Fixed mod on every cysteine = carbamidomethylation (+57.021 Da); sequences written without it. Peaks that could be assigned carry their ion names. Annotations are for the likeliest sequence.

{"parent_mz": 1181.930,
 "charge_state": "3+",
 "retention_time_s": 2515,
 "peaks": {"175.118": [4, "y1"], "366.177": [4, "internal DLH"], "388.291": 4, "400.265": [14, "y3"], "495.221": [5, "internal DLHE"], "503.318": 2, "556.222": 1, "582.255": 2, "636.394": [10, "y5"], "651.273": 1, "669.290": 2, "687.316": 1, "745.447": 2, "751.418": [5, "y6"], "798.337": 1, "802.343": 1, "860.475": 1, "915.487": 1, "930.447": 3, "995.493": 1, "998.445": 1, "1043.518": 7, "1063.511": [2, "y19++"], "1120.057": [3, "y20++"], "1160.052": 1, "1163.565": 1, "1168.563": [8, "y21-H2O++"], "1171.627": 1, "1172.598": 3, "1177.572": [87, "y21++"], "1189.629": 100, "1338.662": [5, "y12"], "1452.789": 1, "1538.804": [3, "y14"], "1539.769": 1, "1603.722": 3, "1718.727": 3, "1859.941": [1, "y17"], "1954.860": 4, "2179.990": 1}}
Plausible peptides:
1. [+42.0106]-RPVTRHGGMRDLHESSFSLSGSQIDDHVPKR, fairly high, 90%
Formula: C149H239N51O48S | Bond coverage: 10 of 30 | Source protein: Dihydropyrimidinase-related protein 5 (DPYSL5, Q9BPU6) | Protein positions: 517-547 | Organism: Homo sapiens | Observed mass: 3542.768 Da | Order not fixed by the main ion series: R1-R10, H13-E14, S15-F17, S18-L19, S20-D25, H27-V28, P29-K30

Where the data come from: The analysed material came from Homo sapiens. Fragmentation mode: HCD.